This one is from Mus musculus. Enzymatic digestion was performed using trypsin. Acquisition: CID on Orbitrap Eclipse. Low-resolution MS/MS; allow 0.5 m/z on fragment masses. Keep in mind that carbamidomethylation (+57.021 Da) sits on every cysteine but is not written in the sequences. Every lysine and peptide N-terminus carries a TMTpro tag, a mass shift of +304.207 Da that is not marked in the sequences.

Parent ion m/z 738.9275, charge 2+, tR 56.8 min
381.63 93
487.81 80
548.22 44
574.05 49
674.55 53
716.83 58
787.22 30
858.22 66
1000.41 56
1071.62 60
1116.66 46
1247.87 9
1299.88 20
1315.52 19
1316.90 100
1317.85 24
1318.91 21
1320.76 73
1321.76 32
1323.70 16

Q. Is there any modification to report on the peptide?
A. None.

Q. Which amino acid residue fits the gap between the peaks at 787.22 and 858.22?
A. The gap comes to 71.00. The residue that fits is alanine (A), residue mass 71.04.

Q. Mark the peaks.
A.
574.05 y(6)
787.22 y(9) +AAA
858.22 y(10) +A
1000.41 y(12) +AA
1071.62 y(13) +A
548.22 b(3) +TAA
1116.66 b(11)

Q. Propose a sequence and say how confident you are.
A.
#1 TAAAAAAAAAAVSR (0.99)

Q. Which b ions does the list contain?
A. b3 and b11.